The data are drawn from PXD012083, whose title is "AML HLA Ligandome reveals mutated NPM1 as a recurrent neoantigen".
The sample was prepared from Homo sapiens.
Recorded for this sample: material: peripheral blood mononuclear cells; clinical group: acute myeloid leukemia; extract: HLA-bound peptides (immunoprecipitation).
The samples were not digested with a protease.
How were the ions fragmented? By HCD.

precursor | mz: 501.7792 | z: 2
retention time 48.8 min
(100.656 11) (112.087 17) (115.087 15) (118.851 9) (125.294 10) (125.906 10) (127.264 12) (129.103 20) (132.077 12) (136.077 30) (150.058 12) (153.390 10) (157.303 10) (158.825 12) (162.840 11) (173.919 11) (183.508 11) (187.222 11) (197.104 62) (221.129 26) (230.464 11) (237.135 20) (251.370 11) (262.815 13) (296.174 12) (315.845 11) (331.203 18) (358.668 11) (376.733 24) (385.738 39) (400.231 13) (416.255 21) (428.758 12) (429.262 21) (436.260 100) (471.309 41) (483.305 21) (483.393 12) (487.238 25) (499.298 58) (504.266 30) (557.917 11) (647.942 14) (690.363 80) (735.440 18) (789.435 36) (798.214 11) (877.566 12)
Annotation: 690.36 = y(6) | 197.10 = b(2)-NH3 | 499.30 = b(5) | 471.31 = a(5) | 789.44 = y(7) | 504.27 = y(4) | 487.24 = y(4)-NH3 | 376.73 = b(7)++ | 735.44 = b(7)-NH3 | 112.09 = Imm-R-NH3 | 400.23 = b(4) | 150.06 = y(1) | 296.17 = b(3)-NH3
Peptide candidates:
#1 GRVSVPRTM	very strong
Chemical formula: C41H75N15O12S; Monoisotopic mass: 1001.5440 Da; Species: Homo sapiens; Observed mass: 1001.544 Da